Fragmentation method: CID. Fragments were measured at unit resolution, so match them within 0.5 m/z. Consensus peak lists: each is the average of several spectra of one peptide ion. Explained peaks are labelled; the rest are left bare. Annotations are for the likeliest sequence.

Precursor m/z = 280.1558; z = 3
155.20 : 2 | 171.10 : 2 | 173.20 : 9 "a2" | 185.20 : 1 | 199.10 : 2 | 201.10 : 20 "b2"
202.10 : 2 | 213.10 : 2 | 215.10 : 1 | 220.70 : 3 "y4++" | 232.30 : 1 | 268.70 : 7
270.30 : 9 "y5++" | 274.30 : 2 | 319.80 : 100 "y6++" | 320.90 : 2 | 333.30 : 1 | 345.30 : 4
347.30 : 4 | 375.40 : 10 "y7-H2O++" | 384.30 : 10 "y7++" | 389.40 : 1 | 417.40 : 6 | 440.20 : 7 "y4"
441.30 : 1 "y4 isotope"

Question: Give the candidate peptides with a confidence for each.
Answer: AEVVAHGR, probability 0.99